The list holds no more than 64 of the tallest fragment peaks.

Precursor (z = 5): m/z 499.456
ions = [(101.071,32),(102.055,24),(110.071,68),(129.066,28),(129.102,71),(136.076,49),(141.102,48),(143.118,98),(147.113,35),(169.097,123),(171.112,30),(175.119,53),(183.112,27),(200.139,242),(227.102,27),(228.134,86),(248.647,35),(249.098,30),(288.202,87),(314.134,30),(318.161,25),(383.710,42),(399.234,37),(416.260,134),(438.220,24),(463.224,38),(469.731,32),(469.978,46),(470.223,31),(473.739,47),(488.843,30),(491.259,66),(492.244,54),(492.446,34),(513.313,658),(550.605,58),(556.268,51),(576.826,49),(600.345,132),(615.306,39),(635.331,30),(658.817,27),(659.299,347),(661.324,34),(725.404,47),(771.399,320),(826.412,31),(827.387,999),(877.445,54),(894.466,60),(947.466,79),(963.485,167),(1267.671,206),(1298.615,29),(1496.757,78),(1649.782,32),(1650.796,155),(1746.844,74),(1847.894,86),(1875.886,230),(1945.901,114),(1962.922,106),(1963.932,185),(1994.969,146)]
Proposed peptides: {"QHHHLLQSPVSHHEPESPQLR": 0.99}
Elemental formula: C108H165N37O32; Bonds covered: 10 of 20; Measured neutral mass: 2492.244 Da
Peak identities: a_1 (101.07), imm. E (102.06), imm. H (110.07), y_1 (175.12), int EP (227.10), y_4-NH3 2+ (248.65), b_2-NH3 (249.10), y_2 (288.20), int PES (314.13), b_5-H2O 2+ (318.16), b_6 2+ (383.71), y_3-NH3 (399.23), y_3 (416.26), y_8-NH3 2+ (469.73), b_8 2+ (491.26), y_4 (513.31), y_5 (600.35), y_10 2+ (615.31), y_11 2+ (658.82), b_7-NH3 (877.45), b_7 (894.47), b_16 2+ (947.47), b_8-H2O (963.49), y_11-H2O (1298.62), b_14-H2O (1649.78), b_14-NH3 (1650.80), b_15-H2O (1746.84), b_16-H2O (1875.89), b_17-H2O (1962.92), b_17-NH3 (1963.93)

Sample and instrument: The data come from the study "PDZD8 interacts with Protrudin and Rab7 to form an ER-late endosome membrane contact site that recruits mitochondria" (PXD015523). The analysed material came from Homo sapiens. Sample details: strain: HCT116; material: cells; treatment: DSP crosslinking; extract: immunoprecipitation, on-bead tryptic digest. The protein sample was treated with trypsin for digestion. Run on Q Exactive Plus. The peak lists were processed by MaxQuant, which moves fragments of known charge to their 1+ m/z.